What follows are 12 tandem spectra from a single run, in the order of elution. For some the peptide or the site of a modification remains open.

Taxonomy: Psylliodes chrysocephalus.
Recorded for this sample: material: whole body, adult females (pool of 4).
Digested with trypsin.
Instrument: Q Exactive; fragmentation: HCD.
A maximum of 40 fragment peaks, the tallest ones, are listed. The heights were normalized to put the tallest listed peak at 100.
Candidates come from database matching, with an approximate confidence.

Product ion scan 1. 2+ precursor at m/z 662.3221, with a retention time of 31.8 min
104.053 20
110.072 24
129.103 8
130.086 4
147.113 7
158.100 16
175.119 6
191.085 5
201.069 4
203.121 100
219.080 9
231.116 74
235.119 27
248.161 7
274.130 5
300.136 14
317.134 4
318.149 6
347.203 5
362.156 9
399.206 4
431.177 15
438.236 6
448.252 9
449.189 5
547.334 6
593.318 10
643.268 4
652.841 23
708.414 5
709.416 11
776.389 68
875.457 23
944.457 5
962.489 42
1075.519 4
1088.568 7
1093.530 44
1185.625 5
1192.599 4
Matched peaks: 175.119 y1 | 347.203 y3 | 448.252 y4 | 776.389 y7 | 875.457 y8 | 438.236 y8^2 | 962.489 y9 | 1093.530 y10 | 1192.599 y11 | 231.116 b2 | 362.156 b3 | 449.189 b4 | 1075.519 y10-H2O | 431.177 b4-H2O | 203.121 a2 | 191.085 int. MS-CO | 201.069 int. MS-H2O | 219.080 int. MS | 300.136 int. VMS-H2O | 318.149 int. VMS | 104.053 imm(M)
Potential peptides:
  MVMSVNN(deam)VTATR | possible
  MVMSVN(deam)NVTATR | possible
The site of the modification is ambiguous.
Neutral mass: 1322.630 Da

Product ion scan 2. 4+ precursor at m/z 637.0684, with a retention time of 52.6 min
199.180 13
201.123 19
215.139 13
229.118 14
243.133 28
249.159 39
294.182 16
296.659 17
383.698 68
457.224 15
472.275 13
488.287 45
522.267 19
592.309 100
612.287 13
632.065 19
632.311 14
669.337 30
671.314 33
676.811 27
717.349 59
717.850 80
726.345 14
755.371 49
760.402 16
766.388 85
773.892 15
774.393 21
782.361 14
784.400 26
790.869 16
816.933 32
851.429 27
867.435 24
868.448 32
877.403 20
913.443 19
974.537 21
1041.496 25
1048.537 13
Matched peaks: 294.182 y2 | 488.287 y4 | 851.429 y7 | 612.287 b11^2 | 676.811 b12^2 | 726.345 b13^2 | 790.869 b14^2 | 632.311 parent-H2O^4
Potential peptides:
  IKYHPDGPEGEEVEIDFTPPFK with an M+1 precursor | probable
Formula: C118H170N26O37
Theoretical neutral mass: 2543.2220 Da
Bond coverage: 7 of 21
Neutral mass: 2544.244 Da (M+1 peak)

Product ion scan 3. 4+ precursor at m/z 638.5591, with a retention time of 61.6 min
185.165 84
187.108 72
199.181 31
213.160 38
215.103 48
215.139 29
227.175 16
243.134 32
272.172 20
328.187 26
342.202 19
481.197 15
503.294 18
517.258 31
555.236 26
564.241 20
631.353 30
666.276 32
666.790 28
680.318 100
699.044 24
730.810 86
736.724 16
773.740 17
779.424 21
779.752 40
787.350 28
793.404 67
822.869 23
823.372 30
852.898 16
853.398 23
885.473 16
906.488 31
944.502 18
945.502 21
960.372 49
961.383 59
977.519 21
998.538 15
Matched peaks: 272.172 y2 | 517.258 y4 | 680.318 y5 | 793.404 y6 | 906.488 y7 | 977.519 y8 | 564.241 b10^2 | 730.810 b13^2 | 787.350 b14^2 | 822.869 b15^2 | 555.236 b10-H2O^2 | 823.372 b15^2 M+1
Potential peptides:
  HIHTYEDSGSFGELALLYNMPR with an M+1 precursor | probable
Formula: C114H168N30O35S
Theoretical neutral mass: 2549.2009 Da
Bond coverage: 8 of 21
Neutral mass: 2550.207 Da (M+1 peak)

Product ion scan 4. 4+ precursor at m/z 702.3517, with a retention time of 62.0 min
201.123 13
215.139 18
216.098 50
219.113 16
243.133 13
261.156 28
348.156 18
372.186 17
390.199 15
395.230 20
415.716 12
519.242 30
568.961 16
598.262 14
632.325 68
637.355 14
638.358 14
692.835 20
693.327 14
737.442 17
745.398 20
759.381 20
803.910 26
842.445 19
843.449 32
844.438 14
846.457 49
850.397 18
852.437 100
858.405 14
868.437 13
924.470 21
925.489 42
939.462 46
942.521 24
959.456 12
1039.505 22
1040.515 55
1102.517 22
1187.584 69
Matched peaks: 261.156 y2 | 390.199 y3 | 519.242 y4 | 632.325 y5 | 846.457 y7 | 803.910 y13^2 | 852.437 y14^2 | 939.462 b8 | 1102.517 b9 | 850.397 b14^2 | 372.186 y3-H2O | 942.521 y8-NH3 | 201.123 int. SL | 215.139 int. IT | 243.133 int. LE | 598.262 int. PPC(cam)KD
Potential peptides:
  FNKDYSLAYPPC(cam)KDFITILEENK with an M+1 precursor | probable
Formula: C129H193N29O39S
Theoretical neutral mass: 2804.3731 Da
Bond coverage: 9 of 22
Neutral mass: 2805.378 Da (M+1 peak)

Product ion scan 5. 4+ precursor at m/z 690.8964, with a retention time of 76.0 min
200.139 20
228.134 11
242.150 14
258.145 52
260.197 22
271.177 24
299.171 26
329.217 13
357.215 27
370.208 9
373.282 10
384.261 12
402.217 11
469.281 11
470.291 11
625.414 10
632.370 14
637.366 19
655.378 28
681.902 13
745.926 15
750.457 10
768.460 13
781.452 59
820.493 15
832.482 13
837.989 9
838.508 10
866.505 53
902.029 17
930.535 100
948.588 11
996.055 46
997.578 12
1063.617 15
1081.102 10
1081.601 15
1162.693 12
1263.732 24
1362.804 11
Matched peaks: 260.197 y2 | 373.282 y3 | 820.493 y7 | 948.588 y8 | 1063.617 y9 | 1162.693 y10 | 1263.732 y11 | 632.370 y11^2 | 1362.804 y12 | 681.902 y12^2 | 781.452 y14^2 | 837.989 y15^2 | 866.505 y16^2 | 902.029 y17^2 | 930.535 y18^2 | 996.055 y19^2 | 1081.102 y21^2 | 258.145 b3 | 357.215 b4 | 655.378 b8 | 768.460 b9 | 637.366 b8-H2O | 750.457 b9-H2O | 329.217 a4 | 200.139 int. QV-CO | 228.134 int. QV | 242.150 int. LGA | 299.171 int. AQV | 370.208 int. GIAQ | 1081.601 y21^2 M+1
Potential peptides:
  SVAVLGAGLMGAGIAQVTVDKGYQVILK with an M+2 precursor | confident
Formula: C124H212N32O36S
Theoretical neutral mass: 2757.5463 Da
Bond coverage: 18 of 27
Neutral mass: 2759.556 Da (M+2 peak)

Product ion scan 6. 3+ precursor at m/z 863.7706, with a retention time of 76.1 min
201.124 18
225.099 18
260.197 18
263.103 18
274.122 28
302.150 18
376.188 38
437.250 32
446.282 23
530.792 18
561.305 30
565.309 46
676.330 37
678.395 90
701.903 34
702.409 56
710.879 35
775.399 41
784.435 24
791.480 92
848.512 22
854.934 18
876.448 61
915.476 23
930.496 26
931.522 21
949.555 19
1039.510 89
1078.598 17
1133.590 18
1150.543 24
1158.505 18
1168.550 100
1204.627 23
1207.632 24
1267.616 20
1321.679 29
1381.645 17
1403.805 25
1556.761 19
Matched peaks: 260.197 y2 | 446.282 y3 | 561.305 y4 | 676.330 y5 | 775.399 y6 | 876.448 y7 | 1039.510 y8 | 1168.550 y9 | 1267.616 y10 | 225.099 b2 | 437.250 b4 | 565.309 b5 | 678.395 b6 | 791.480 b7 | 848.512 b8 | 949.555 b9 | 1078.598 b10 | 1207.632 b11 | 1321.679 b12 | 710.879 b13^2 | 1150.543 y9-H2O | 530.792 b10-H2O^2 | 201.124 int. SL
Potential peptides:
  HSLVQLLGTEENVEYTVDDWIK with an M+1 precursor | confident
Formula: C116H178N28O39
Theoretical neutral mass: 2587.2806 Da
Bond coverage: 18 of 21
Neutral mass: 2588.290 Da (M+1 peak)

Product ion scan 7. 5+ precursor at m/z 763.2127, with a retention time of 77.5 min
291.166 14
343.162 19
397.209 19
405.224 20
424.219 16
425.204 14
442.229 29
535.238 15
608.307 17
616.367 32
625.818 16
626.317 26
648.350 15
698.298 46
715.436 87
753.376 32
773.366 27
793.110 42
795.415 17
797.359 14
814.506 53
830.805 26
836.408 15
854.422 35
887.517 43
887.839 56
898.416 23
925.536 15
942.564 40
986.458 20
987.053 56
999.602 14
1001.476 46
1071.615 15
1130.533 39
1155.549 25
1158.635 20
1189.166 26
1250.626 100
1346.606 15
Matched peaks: 291.166 y3 | 535.238 y5 | 698.298 y6 | 898.416 y8 | 1250.626 y12 | 625.818 y12^2 | 987.053 y19^2 | 1189.166 y23^2 | 793.110 y23^3 | 830.805 y24^3 | 343.162 b3 | 442.229 b4 | 626.317 b6 | 424.219 b4-H2O | 425.204 b4-NH3 | 608.307 b6-H2O | 986.458 b10-H2O | 405.224 int. PAHV
Potential peptides:
  QVDVPSFSGSFGILPAHVPTLAVLKPGVVTVYEDSGK with an M+1 precursor | probable
Formula: C176H276N42O52
Theoretical neutral mass: 3810.0244 Da
Bond coverage: 11 of 36
Neutral mass: 3811.027 Da (M+1 peak)

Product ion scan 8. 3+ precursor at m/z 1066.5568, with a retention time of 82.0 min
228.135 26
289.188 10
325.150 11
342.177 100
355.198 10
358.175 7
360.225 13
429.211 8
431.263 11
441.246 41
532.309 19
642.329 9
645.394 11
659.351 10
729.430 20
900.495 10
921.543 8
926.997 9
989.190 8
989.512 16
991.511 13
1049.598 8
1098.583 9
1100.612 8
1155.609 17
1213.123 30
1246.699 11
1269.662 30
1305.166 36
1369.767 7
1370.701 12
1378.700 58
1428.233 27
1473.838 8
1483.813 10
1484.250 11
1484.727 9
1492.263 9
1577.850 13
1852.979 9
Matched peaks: 289.188 y3 | 360.225 y4 | 431.263 y5 | 532.309 y6 | 645.394 y7 | 921.543 y9 | 1049.598 y10 | 1577.850 y15 | 1852.979 y17 | 926.997 y17^2 | 991.511 y18^2 | 1098.583 y20^2 | 1155.609 y21^2 | 1213.123 y22^2 | 1269.662 y23^2 | 1305.166 y24^2 | 1378.700 y25^2 | 1428.233 y26^2 | 1492.263 y27^2 | 342.177 b3 | 441.246 b4 | 659.351 b6 | 325.150 b3-NH3 | 642.329 b6-NH3 | 228.135 int. VQ
Potential peptides:
  NVQVFALDNTIEFQGEKDVQYLLTAAAAK with an M+1 precursor | confident
Formula: C144H226N36O46
Theoretical neutral mass: 3195.6452 Da
Bond coverage: 18 of 28
Neutral mass: 3196.649 Da (M+1 peak)

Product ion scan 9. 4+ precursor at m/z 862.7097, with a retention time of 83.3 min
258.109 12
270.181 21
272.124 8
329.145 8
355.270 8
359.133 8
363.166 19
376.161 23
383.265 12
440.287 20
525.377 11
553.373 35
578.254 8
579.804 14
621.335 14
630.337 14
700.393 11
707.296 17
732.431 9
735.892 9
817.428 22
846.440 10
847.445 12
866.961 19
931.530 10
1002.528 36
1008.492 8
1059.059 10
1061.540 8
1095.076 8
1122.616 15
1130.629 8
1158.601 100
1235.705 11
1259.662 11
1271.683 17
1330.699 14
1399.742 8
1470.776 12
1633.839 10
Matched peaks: 732.431 y6 | 847.445 y7 | 1061.540 y9 | 1158.601 y10 | 579.804 y10^2 | 1271.683 y11 | 1399.742 y12 | 1470.776 y13 | 735.892 y13^2 | 1633.839 y14 | 817.428 y14^2 | 866.961 y15^2 | 1002.528 y18^2 | 1059.059 y19^2 | 270.181 b3 | 383.265 b4 | 440.287 b5 | 553.373 b6 | 931.530 b9 | 1130.629 b11 | 1259.662 b12 | 1330.699 b13 | 355.270 a4 | 525.377 a6 | 258.109 int. QE | 272.124 int. GDV | 329.145 int. AQE | 363.166 int. QYA
Potential peptides:
  VGIIGISQYAQEALGDVVYAQLPDVDTDLKQK with an M+1 precursor | confident
Formula: C154H248N38O51
Theoretical neutral mass: 3445.7981 Da
Bond coverage: 18 of 31
Neutral mass: 3446.810 Da (M+1 peak)

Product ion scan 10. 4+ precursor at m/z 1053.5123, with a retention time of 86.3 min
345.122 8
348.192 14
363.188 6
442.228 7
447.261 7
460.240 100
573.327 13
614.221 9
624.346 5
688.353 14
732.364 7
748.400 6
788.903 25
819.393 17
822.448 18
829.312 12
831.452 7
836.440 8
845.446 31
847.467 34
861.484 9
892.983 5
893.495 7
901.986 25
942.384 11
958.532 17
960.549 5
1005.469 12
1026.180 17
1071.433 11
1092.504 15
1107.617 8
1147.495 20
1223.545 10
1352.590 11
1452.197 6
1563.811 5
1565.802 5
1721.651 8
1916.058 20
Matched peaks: 363.188 y3 | 460.240 y4 | 573.327 y5 | 688.353 y6 | 819.393 y7 | 1005.469 y8 | 1092.504 y9 | 1223.545 y10 | 1352.590 y11 | 1147.495 y21^2 | 822.448 b8 | 624.346 b12^2 | 788.903 b15^2 | 845.446 b16^2 | 901.986 b17^2 | 1916.058 b18 | 958.532 b18^2 | 442.228 y4-H2O | 836.440 b16-H2O^2 | 892.983 b17-H2O^2 | 345.122 int. PC(cam)S | 614.221 int. PC(cam)SPGD
Potential peptides:
  IRGPSPVDPNTIVDDLLIPC(cam)SPGDSGAIEMSWMDIPSEK with an M+2 precursor | probable
Formula: C182H290N46O62S3
Theoretical neutral mass: 4208.0116 Da
Bond coverage: 15 of 38
Neutral mass: 4210.020 Da (M+2 peak)

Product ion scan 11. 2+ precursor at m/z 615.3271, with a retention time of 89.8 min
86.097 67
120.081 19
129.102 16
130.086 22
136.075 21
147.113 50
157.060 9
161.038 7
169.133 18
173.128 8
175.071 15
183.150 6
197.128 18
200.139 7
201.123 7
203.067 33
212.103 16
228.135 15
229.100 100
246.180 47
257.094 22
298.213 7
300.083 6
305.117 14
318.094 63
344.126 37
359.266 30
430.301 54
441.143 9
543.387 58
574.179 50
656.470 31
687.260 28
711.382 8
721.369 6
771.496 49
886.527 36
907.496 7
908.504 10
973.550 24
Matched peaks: 147.113 y1 | 246.180 y2 | 359.266 y3 | 430.301 y4 | 543.387 y5 | 656.470 y6 | 771.496 y7 | 886.527 y8 | 973.550 y9 | 257.094 b2 | 344.126 b3 | 574.179 b5 | 687.260 b6 | 129.102 y1-H2O | 130.086 y1-NH3 | 441.143 b4-H2O | 229.100 a2 | 173.128 int. IS-CO | 175.071 int. SD-CO | 201.123 int. IS | 203.067 int. SD | 298.213 int. LLA | 300.083 int. SDD-H2O | 318.094 int. SDD | 86.097 imm(L/I)
Potential peptides:
  C(pyrocam)ISDDLLALVK | likely
Neutral mass: 1228.640 Da

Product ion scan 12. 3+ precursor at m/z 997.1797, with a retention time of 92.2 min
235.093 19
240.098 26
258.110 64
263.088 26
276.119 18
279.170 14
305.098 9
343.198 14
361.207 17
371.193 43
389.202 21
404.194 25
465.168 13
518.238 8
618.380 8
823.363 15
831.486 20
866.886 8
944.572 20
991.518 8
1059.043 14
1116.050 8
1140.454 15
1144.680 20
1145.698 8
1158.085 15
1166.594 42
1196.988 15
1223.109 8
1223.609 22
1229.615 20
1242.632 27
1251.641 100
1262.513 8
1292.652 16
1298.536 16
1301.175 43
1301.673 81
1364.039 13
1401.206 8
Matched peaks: 618.380 y6 | 831.486 y8 | 944.572 y9 | 1144.680 y11 | 1116.050 y20^2 | 1166.594 y21^2 | 1223.109 y22^2 | 1251.641 y23^2 | 1301.175 y24^2 | 1401.206 y26^2 | 276.119 b3 | 389.202 b4 | 1158.085 y21-NH3^2 | 1242.632 y23-H2O^2 | 1292.652 y24-NH3^2 | 258.110 b3-H2O | 371.193 b4-H2O | 361.207 a4 | 991.518 parent-NH3^3 | 1223.609 y22^2 M+1 | 1301.673 y24^2 M+1
Potential peptides:
  STSIVGLTDEFTNLESLSLINVGLTSLK and a calcium ion in place of two protons (+37.947 Da), position not fixed by the fragments | possible
Neutral mass: 2988.517 Da